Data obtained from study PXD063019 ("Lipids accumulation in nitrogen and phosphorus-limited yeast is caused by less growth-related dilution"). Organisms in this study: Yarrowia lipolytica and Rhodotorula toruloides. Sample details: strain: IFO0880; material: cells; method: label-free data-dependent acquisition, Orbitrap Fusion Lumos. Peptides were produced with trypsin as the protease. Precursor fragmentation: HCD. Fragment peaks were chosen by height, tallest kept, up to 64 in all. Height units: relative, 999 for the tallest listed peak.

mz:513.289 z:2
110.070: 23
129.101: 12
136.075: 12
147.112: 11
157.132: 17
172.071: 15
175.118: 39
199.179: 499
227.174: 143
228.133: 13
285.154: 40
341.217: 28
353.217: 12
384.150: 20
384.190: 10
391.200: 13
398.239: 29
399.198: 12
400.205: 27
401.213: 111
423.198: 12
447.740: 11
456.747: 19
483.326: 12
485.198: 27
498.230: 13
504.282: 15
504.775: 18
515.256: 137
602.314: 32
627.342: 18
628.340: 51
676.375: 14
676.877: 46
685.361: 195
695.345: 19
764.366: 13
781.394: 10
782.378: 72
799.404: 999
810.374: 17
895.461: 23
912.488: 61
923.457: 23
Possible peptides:
* LINGLNPER (secure)
Formula: C44H76N14O14 | Theoretical neutral mass: 1024.5665 Da | Cleavages seen: 7 of 8 | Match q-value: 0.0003
What each peak is: y1 175.118, y3 401.213, y4 515.256, y5 628.340, y6 685.361, y7 799.404, y7^2 400.205, y8 912.488, y8^2 456.747, b2 227.174, b3 341.217, b4 398.239, y3-NH3 384.190, y4-NH3 498.230, y7-H2O 781.394, y7-NH3 782.378, y7-H2O^2 391.200, y8-NH3 895.461, y8-H2O^2 447.740, a2 199.179, precursor-H2O^2 504.282, precursor-NH3^2 504.775, int NG 172.071, int IN 228.133, int ING 285.154, int NGLN 399.198